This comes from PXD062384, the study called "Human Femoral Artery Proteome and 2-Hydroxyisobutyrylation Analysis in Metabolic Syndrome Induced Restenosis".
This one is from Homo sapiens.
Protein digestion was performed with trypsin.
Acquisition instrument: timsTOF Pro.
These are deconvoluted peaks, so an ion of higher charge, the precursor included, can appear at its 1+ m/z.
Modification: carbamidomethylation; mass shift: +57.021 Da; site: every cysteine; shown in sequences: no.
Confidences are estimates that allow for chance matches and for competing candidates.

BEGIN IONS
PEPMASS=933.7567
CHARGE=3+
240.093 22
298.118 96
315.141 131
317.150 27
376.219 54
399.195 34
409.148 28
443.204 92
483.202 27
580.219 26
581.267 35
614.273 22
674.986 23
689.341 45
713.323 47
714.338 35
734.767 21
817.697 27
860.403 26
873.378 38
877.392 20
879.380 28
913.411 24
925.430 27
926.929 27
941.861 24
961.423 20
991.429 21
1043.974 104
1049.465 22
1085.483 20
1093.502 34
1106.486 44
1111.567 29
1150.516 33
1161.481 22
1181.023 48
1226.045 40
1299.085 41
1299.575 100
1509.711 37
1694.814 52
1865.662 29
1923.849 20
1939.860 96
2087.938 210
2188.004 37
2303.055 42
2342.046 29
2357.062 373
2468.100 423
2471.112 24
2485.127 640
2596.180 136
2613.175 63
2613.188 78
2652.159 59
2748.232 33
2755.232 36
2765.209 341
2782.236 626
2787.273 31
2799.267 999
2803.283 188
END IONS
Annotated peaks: 376.219 = y3, 1111.567 = y9, 689.341 = y11 2+, 926.929 = y15 2+, 1939.860 = y16, 1043.974 = y17 2+, 1093.502 = y18 2+, 1150.516 = y19 2+, 2357.062 = y20, 2485.127 = y21, 2613.175 = y22, 315.141 = b2, 443.204 = b3, 614.273 = b5, 713.323 = b6, 860.403 = b7, 961.423 = y16-H2O 2+, 2468.100 = y21-NH3, 2596.180 = y22-NH3, 298.118 = b2-NH3, 483.202 = b4-NH3, 2799.267 = precursor
Possible sequences:
1. WQQGNVFSCS[Dehydrated]VM[Oxidation]HEALHNHYTQK (0.65)
2. WQQGNVFS[Dehydrated]CSVM[Oxidation]HEALHNHYTQK (0.20)
Observed mass: 2798.248 Da